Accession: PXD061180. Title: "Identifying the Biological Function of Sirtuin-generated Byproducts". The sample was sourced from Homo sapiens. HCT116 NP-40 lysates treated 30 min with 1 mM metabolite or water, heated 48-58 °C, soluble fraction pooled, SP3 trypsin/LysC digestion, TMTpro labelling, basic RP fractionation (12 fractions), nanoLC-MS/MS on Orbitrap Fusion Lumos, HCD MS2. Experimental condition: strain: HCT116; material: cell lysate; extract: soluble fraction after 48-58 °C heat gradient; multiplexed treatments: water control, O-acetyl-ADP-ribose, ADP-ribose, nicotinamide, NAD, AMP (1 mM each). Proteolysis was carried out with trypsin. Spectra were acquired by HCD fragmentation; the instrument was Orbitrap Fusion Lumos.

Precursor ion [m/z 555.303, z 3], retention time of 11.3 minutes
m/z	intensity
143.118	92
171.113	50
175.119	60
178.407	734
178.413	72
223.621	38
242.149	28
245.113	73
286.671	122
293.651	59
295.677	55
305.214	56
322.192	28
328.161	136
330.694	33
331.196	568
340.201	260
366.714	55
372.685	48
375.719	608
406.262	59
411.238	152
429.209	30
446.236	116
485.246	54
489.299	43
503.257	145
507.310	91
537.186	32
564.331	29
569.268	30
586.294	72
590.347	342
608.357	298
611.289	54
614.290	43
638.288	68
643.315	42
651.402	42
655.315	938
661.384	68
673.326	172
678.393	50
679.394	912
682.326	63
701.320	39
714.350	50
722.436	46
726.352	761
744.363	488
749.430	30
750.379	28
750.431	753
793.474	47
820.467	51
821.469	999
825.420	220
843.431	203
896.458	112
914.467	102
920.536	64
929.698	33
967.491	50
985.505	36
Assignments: {"175.119": "y1 +R", "446.236": "y4 +PSS", "223.621": "y4++", "503.257": "y5 +G", "586.294": "y6 +T(-18.01)", "293.651": "y6++", "673.326": "y7 +S", "744.363": "y8 +A", "372.685": "y8++", "843.431": "y9 +V", "914.467": "y10 +A", "985.505": "y11 +A", "406.262": "b1 +(+304.21)-T", "507.310": "b2 +T", "608.357": "b3 +T", "679.394": "b4 +A", "750.431": "b5 +A", "821.469": "b6 +A", "920.536": "b7 +V", "429.209": "y4-NH3", "485.246": "y5-H2O", "569.268": "y6-NH3", "655.315": "y7-H2O", "328.161": "y7-H2O++", "726.352": "y8-H2O", "825.420": "y9-H2O", "896.458": "y10-H2O", "967.491": "y11-H2O", "489.299": "b2-H2O", "590.347": "b3-H2O", "661.384": "b4-H2O", "651.402": "a4", "722.436": "a5", "793.474": "a6", "143.118": "int AV-CO", "171.113": "int AV", "242.149": "int AAV", "305.214": "whole tag"}
Suggested sequence: (+304.21)-TTTAAAVAST(-18.01)GPSSR
How sure: probable
Theoretical neutral mass: 1662.8862 Da | Share of listed intensity explained: 70% | Protein match: Microtubule-associated protein 4 (MAP4, P27816) | Species: Homo sapiens | Residues whose order the peaks leave open: P12-S14